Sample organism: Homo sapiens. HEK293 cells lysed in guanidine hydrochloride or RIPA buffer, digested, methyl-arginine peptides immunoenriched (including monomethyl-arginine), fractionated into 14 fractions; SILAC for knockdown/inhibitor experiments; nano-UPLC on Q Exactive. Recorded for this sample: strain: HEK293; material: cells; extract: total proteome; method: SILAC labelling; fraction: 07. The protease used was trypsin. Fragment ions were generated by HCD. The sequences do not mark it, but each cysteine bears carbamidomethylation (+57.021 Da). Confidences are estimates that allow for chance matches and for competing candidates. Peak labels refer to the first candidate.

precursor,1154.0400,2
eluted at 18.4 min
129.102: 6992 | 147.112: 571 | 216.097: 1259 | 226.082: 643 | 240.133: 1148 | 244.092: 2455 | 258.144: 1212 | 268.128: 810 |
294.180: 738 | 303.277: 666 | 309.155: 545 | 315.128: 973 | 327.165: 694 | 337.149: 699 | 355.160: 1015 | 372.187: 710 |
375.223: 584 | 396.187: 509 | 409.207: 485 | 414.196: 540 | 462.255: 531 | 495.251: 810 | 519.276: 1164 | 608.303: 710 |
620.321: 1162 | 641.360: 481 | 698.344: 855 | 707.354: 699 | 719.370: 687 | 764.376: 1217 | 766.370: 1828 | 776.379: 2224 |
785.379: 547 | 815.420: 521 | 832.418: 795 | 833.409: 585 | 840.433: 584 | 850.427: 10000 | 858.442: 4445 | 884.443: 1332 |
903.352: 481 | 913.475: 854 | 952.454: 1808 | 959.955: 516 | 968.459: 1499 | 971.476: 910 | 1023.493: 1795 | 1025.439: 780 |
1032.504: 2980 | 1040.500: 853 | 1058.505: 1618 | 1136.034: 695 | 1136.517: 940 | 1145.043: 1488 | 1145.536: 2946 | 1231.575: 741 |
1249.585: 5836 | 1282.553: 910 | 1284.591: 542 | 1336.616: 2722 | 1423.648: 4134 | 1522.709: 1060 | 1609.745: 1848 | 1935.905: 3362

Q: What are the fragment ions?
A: {"y_1": 147.112, "y_3": 375.223, "y_4": 462.255, "y_5": 519.276, "y_6": 620.321, "y_7": 707.354, "y_8": 764.376, "y_10": 952.454, "y_11": 1023.493, "y_13": 1249.585, "y_14": 1336.616, "y_15": 1423.648, "y_16": 1522.709, "y_17": 1609.745, "y_20": 1935.905, "y_20++": 968.459, "y_21++": 1032.504, "b_2": 244.092, "b_3": 372.187, "b_6": 698.344, "b_7": 785.379, "b_8": 884.443, "b_9": 971.476, "b_10": 1058.505, "b_12": 1284.591, "y_1-H2O": 129.102, "y_2-H2O": 258.144, "y_13-H2O": 1231.575, "b_2-H2O": 226.082, "b_3-NH3": 355.160, "b_10-H2O": 1040.500, "a_2": 216.097, "parent-H2O++": 1145.043, "parent-NH3++": 1145.536, "PTQ-H2O internal": 309.155, "PTQ internal": 327.165, "PTQS internal": 414.196}

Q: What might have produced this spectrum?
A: NEKPTQSVSSPEATSGSTGSVEK
Match confidence: probable
Runners-up: nothing close

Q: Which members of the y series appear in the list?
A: y1, y3, y4, y5, y6, y7, y8, y10, y11, y13, y14, y15, y16, y17, y20 and y21.